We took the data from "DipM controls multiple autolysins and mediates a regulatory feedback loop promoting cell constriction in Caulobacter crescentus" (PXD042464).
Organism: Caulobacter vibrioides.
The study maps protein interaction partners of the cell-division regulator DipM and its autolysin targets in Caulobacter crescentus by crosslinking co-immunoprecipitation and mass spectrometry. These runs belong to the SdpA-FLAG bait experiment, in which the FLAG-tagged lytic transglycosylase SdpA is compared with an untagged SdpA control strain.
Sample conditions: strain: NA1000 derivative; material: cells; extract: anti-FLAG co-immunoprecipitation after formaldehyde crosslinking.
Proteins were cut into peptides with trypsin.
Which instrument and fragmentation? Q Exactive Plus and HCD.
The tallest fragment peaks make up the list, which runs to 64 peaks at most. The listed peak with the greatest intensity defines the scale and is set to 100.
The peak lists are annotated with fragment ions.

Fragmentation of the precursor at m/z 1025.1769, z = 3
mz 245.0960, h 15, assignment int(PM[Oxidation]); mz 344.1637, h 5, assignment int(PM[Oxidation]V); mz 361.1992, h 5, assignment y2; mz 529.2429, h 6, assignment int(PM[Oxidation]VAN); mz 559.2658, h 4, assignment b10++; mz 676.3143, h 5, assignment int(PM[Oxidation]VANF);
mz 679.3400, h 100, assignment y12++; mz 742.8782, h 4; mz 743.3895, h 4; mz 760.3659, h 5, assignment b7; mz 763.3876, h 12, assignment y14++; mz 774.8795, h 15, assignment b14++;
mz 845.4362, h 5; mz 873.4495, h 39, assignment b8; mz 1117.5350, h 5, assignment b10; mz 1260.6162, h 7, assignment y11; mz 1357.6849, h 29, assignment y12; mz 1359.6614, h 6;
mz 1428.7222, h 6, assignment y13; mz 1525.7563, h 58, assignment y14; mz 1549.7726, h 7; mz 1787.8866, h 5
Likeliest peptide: [Carbamyl]-KGMDTLALPM[Oxidation]VANFPAPPTEEASTAIWR, less likely
Precursor neutral mass: 3072.509 Da